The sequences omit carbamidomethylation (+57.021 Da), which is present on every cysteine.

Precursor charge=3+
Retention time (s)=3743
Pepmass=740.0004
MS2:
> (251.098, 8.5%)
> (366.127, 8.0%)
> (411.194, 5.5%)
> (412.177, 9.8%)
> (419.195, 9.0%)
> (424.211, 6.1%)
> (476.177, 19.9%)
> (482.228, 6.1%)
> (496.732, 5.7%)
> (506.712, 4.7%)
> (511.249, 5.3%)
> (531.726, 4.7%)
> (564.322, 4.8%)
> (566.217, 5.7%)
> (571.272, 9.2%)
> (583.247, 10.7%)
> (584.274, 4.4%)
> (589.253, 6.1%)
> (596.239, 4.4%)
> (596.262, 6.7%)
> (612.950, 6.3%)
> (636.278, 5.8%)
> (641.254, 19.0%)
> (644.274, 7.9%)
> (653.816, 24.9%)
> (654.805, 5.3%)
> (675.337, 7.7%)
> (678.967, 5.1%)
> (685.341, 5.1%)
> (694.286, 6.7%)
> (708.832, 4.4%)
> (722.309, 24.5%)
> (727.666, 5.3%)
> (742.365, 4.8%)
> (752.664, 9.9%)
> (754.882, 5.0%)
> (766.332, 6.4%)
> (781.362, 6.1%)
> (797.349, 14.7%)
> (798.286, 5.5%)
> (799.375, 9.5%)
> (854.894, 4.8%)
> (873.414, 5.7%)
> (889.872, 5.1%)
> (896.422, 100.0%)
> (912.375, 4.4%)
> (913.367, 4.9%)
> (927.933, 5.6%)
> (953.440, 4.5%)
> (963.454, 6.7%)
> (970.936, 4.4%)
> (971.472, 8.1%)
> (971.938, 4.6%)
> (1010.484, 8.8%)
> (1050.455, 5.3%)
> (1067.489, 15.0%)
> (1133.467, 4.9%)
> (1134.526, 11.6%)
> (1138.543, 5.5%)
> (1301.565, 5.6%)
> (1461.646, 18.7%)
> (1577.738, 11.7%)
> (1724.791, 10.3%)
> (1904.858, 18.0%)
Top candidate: DYSQFVGDPAAGNPNNFYGGK
Match probability: 0.99
Theoretical neutral mass: 2216.9763 Da
Share of listed intensity explained: 55%
Bond coverage: 12 of 20
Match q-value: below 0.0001
Taxon: Flavobacterium johnsoniae
Peak identities: y4 424.211, y6 685.341, y7 799.375, y8 896.422, y9 1010.484, y10 1067.489, y11 1138.543, y13++ 653.816, y16 1577.738, y17 1724.791, b3 366.127, b5 641.254, b7 797.349, b8 912.375, y10-NH3 1050.455, y15-NH3 1461.646, b4-H2O 476.177, b6-H2O 722.309, a2 251.098, internal-FVGD 419.195, internal-PNNFY 636.278

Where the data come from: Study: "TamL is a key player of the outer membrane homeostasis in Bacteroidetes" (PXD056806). Species of origin: Flavobacterium johnsoniae. Conditions of this sample: medium: CYE medium. For digestion, trypsin was used. Acquisition instrument: timsTOF Pro.